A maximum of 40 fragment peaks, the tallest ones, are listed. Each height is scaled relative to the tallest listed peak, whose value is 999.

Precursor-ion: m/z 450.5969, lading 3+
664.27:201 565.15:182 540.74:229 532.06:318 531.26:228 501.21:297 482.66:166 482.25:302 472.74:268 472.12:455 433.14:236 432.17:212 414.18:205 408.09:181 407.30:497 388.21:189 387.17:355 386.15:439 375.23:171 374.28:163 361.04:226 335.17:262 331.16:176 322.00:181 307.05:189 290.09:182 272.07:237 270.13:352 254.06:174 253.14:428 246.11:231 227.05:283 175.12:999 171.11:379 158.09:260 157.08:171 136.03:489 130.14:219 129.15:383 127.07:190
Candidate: LRHPSRSEVLR
Confidence in the match: secure
Not ruled out: n/a
Calculated mass: 1348.7688 Da
Matched intensity: 41%
Backbone bonds with an ion: 6 of 10
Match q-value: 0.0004
Organism: Escherichia coli
Neutral mass: 1348.769 Da
Peak assignments:
664.27:201[unknown] 565.15:182[unknown] 540.74:229[y9^2] 532.06:318[b9^2] 531.26:228[unknown] 501.21:297[unknown] 482.66:166[unknown] 482.25:302[b8^2] 472.74:268[unknown] 472.12:455[y8^2] 433.14:236[unknown] 432.17:212[unknown] 414.18:205[unknown] 408.09:181[unknown] 407.30:497[b3] 388.21:189[unknown] 387.17:355[unknown] 386.15:439[unknown] 375.23:171[unknown] 374.28:163[b6^2] 361.04:226[y9^3] 335.17:262[unknown] 331.16:176[unknown] 322.00:181[b8^3] 307.05:189[unknown] 290.09:182[unknown] 272.07:237[unknown] 270.13:352[b2] 254.06:174[unknown] 253.14:428[b4^2 or b2-NH3] 246.11:231[unknown] 227.05:283[unknown] 175.12:999[y1] 171.11:379[unknown] 158.09:260[y1-NH3] 157.08:171[y1-H2O] 136.03:489[unknown] 130.14:219[unknown] 129.15:383[unknown] 127.07:190[unknown]

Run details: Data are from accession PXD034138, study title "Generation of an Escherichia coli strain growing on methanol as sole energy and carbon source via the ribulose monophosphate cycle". The sample was sourced from Escherichia coli. The study compares the proteome of an ancestral methanol-dependent Escherichia coli strain (BW25113 ΔfrmA ΔtpiA expressing mdh, hps and phi) grown on methanol plus pyruvate with that of an evolved synthetic methylotroph grown on methanol alone. Five biological replicate cultures per strain were harvested at mid-exponential phase and analysed by label-free proteomics. The sample: material: cells. Proteins were digested with trypsin. MS used: Orbitrap Fusion Lumos. Fragment m/z values are accurate only to about 0.5.